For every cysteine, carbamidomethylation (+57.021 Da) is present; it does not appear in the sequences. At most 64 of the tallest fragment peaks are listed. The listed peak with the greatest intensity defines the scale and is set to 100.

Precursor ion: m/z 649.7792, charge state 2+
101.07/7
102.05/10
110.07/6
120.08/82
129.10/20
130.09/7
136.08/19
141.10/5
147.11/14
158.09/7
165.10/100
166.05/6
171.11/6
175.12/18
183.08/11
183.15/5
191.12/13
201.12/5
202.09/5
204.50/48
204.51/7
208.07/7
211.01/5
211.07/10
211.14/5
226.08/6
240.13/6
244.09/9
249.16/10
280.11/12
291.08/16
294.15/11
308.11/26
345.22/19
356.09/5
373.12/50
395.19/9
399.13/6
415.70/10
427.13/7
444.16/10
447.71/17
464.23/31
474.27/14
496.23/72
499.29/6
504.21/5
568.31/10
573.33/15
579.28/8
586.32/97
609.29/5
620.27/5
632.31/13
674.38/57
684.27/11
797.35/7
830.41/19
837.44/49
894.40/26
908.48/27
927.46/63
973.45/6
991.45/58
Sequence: FCPPLCTM[Oxidation]EK (confident, 99%)
Formula: C55H87N13O17S3
Intensity explained: 39%
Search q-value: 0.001
Stretches of unproven order: F1-C2, C6-E9
Peaks accounted for:
101.07/7 (none)
102.05/10 (immonium E)
110.07/6 (none)
120.08/82 (immonium F)
129.10/20 (y_1-H2O)
130.09/7 (y_1-NH3)
136.08/19 (none)
141.10/5 (none)
147.11/14 (y_1)
158.09/7 (none)
165.10/100 (none)
166.05/6 (none)
171.11/6 (none)
175.12/18 (none)
183.08/11 (none)
183.15/5 (none)
191.12/13 (none)
201.12/5 (none)
202.09/5 (none)
204.50/48 (none)
204.51/7 (none)
208.07/7 (none)
211.01/5 (none)
211.07/10 (none)
211.14/5 (none)
226.08/6 (none)
240.13/6 (none)
244.09/9 (none)
249.16/10 (none)
280.11/12 (a_2)
291.08/16 (none)
294.15/11 (none)
308.11/26 (b_2)
345.22/19 (none)
356.09/5 (none)
373.12/50 (none)
395.19/9 (none)
399.13/6 (none)
415.70/10 (y_7-CH4SO++)
427.13/7 (none)
444.16/10 (none)
447.71/17 (y_7++)
464.23/31 (y_8-CH4SO++)
474.27/14 (none)
496.23/72 (y_8++)
499.29/6 (none)
504.21/5 (none)
568.31/10 (none)
573.33/15 (none)
579.28/8 (none)
586.32/97 (none)
609.29/5 (none)
620.27/5 (y_5-CH4SO)
632.31/13 (none)
674.38/57 (none)
684.27/11 (y_5)
797.35/7 (y_6)
830.41/19 (y_7-CH4SO)
837.44/49 (none)
894.40/26 (y_7)
908.48/27 (none)
927.46/63 (y_8-CH4SO)
973.45/6 (y_8-H2O)
991.45/58 (y_8)
Likely co-fragmented peptide: ENM[Oxidation]AYTVEGIR, 2+, precursor 649.81. Ions: 175.12 y_1, 244.09 b_2, 345.22 y_3, 474.27 y_4, 573.33 y_5, 674.38 y_6, 837.44 y_7, 908.48 y_8

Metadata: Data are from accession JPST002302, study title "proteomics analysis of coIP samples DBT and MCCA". Sample from Mus musculus. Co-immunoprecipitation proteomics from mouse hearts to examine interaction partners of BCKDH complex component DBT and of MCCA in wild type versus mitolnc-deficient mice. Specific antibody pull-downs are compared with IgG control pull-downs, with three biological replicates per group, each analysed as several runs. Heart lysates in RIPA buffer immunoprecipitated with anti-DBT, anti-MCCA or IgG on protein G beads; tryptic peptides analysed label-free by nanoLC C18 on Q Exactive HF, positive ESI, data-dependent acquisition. Sample conditions: genotype: wild type; treatment: anti-MCCA antibody pull-down. Protein cleavage by trypsin. Which fragmentation method? HCD.